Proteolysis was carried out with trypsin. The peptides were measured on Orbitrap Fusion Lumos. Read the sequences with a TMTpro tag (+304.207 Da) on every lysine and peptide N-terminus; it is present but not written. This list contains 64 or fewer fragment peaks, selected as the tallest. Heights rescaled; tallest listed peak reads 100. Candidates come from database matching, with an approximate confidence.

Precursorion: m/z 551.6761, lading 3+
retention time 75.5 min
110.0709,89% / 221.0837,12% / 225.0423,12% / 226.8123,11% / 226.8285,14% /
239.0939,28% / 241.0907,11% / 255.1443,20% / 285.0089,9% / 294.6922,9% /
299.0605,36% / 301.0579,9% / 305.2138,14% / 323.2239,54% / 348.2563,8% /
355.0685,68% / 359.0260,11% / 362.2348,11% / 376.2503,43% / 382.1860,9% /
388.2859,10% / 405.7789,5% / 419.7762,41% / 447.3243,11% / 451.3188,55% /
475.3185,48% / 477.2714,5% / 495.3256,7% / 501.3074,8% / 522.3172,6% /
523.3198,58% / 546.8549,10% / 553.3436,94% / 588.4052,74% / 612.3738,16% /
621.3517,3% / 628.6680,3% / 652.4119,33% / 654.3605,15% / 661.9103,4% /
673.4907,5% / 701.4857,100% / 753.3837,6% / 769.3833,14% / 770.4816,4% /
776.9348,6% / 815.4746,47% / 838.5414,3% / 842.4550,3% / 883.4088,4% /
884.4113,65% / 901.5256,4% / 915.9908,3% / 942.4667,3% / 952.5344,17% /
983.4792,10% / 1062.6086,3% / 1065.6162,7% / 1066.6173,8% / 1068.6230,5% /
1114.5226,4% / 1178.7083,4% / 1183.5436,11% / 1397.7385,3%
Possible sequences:
1. GIIIHYVPALPR (confidence 0.99)
PTMs: only the fixed ones; Mass error: -2.0 ppm
Fragment matches:
- 110.0709: Imm-H
- 255.1443: y2-NH3
- 305.2138: cleaved tag
- 362.2348: b1
- 419.7762: b5^2
- 447.3243: a2
- 475.3185: b2
- 501.3074: b6^2
- 553.3436: y5
- 588.4052: b3
- 652.4119: y6
- 673.4907: a4
- 701.4857: b4
- 815.4746: y7
- 838.5414: b5
- 952.5344: y8
- 1065.6162: y9
- 1066.6173: y9 13C
- 1178.7083: y10